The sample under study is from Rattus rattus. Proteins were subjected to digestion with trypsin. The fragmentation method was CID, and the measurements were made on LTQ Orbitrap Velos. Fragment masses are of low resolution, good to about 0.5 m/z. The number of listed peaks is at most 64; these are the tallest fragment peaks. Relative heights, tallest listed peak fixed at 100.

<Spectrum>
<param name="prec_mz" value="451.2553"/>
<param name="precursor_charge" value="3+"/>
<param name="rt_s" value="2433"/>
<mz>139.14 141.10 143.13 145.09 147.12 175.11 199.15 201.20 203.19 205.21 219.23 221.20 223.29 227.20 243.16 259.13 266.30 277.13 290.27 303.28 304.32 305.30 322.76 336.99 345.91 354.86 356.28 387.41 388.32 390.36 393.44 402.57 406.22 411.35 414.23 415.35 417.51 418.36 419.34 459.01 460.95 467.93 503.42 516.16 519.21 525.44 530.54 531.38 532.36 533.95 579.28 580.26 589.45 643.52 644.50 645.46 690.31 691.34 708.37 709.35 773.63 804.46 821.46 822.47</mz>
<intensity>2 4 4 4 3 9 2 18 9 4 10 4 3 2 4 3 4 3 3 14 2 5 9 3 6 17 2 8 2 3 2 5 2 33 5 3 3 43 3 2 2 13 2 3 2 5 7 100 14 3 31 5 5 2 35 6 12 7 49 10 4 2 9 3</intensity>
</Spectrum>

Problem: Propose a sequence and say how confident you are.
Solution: (itraq8)-LLIEM(ox)EQR - 99%

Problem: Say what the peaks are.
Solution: 531.38 b2, 708.37 y5, 418.36 b1, 644.50 b3, 411.35 y6^2+, 579.28 y4, 354.86 y5^2+, 303.28 y2, 532.36 b2 isotope, 467.93 y7^2+, 690.31 y5-H2O, 709.35 y5 isotope, 322.76 b3^2+, 821.46 y6, 175.11 y1, 645.46 b3 isotope, 580.26 y4 isotope, 589.45 b7^2+, 414.23 y3-H2O, 773.63 b4, 419.34 b1 isotope, 290.27 y4^2+, 390.36 a1, 822.47 y6 isotope, 503.42 a2

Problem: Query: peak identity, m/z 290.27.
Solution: m/z 290.27 is labelled y4^2+, which refers to the last 4 residues (MEQR), charge 2+.

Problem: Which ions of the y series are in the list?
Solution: y1, y2, y4, y5, y6 and y7.